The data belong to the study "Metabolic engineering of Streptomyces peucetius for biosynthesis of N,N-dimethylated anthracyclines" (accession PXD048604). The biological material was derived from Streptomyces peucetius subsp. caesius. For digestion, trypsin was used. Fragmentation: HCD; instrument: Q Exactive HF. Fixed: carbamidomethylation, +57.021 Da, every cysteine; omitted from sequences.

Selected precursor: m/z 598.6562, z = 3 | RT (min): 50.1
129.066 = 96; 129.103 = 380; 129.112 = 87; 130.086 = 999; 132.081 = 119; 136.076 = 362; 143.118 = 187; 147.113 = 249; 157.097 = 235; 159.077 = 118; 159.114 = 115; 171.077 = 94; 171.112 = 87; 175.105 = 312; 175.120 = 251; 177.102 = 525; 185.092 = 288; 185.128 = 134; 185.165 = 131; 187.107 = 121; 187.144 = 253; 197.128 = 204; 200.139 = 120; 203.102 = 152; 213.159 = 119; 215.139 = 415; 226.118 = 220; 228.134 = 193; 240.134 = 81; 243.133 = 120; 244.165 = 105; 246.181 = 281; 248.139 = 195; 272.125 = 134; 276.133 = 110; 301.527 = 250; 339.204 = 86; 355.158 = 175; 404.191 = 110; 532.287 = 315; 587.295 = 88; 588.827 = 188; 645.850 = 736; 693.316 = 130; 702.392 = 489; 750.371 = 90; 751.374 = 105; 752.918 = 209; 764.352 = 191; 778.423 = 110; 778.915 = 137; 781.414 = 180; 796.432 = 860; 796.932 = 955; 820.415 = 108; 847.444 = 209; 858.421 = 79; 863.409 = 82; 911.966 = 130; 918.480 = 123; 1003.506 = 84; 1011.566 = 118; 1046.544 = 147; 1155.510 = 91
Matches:
1. TTSTINLGAALAEYGRR 99%
Mods: none; Theoretical neutral mass: 1792.9432 Da; Precursor mass error: +2.0 ppm; Backbone bonds with an ion: 8 of 16; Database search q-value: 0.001; Source protein: ParA family protein (OGH68_07655, A0ABY6IHD8); Neutral mass: 1792.947 Da
Ion assignments: 796.932 (y15++ isotope) | 796.432 (y15++) | 645.850 (y12++) | 702.392 (y13++) | 136.076 (immonium Y) | 532.287 (y10++) | 175.105 (a2) | 185.092 (b2-H2O) | 175.120 (y1) | 847.444 (y7-NH3) | 752.918 (y14++) | 588.827 (y11++) | 203.102 (b2) | 1046.544 (y10-NH3) | 272.125 (b3-H2O) | 918.480 (y8-NH3) | 751.374 (y6) | 129.112 (immonium R)